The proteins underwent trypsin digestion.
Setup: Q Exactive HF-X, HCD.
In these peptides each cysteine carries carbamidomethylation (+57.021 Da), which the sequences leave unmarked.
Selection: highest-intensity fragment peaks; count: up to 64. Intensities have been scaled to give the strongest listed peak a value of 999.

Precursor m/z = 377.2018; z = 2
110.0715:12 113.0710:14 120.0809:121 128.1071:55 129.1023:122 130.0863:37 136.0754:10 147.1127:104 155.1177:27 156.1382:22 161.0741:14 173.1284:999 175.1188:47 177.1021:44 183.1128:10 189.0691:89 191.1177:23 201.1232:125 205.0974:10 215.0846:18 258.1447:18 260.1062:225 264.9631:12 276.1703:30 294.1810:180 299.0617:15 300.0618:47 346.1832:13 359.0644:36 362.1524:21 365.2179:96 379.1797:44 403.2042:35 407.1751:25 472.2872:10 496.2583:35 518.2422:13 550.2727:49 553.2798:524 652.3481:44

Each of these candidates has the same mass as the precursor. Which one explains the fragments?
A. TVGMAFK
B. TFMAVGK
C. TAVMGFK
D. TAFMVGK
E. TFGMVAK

Choose A, TVGMAFK. In terms of matched b and y ions, the counts are 8 for A, 3 for B, 4 for C, 3 for D and 2 for E.

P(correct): 99%
Explained peaks:
147.1127 → y1
294.1810 → y2
365.2179 → y3
496.2583 → y4
553.2798 → y5
652.3481 → y6
201.1232 → b2
258.1447 → b3
129.1023 → y1-H2O
130.0863 → y1-NH3
276.1703 → y2-H2O
183.1128 → b2-H2O
173.1284 → a2
161.0741 → internal GM-CO
189.0691 → internal GM
260.1062 → internal GMA
407.1751 → internal GMAF
120.0809 → F immonium